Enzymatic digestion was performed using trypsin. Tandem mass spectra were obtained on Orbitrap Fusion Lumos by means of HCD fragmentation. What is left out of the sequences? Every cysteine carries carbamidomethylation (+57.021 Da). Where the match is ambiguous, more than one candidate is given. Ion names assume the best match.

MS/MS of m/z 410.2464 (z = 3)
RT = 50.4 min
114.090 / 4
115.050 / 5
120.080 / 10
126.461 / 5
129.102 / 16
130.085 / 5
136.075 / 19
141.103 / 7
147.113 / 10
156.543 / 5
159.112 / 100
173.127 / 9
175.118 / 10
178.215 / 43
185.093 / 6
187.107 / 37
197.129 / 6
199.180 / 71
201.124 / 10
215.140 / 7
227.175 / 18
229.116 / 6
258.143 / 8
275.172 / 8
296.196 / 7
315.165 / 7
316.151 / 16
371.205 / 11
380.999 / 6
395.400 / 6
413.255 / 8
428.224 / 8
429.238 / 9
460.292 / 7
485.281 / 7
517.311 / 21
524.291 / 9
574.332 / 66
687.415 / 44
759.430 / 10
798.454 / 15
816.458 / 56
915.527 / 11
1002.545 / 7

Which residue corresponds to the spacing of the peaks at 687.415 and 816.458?
The gap equals 129.043 and corresponds to glutamate (E), which has a residue mass of 129.043.

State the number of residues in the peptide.
A total of 10 residues.

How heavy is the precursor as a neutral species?
Applying (m/z − 1.00728) × 3 yields 1227.717 Da.

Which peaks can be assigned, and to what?
y1-H2O at 129.102 | y1-NH3 at 130.085 | y1 at 147.113 | internal-SV-CO at 159.112 | internal-LS-CO at 173.127 | internal-SV at 187.107 | a2 at 199.180 | internal-LS at 201.124 | b2 at 227.175 | y2-NH3 at 258.143 | y2 at 275.172 | b3-H2O at 296.196 | internal-SVE at 316.151 | internal-K[GG]Q at 371.205 | internal-GK[GG]Q at 428.224 | internal-LSVE at 429.238 | y3 at 517.311 | y4 at 574.332 | y5 at 687.415 | y6-H2O at 798.454 | y6 at 816.458 | y7 at 915.527

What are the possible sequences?
ILSVELGK[GG]QK 99%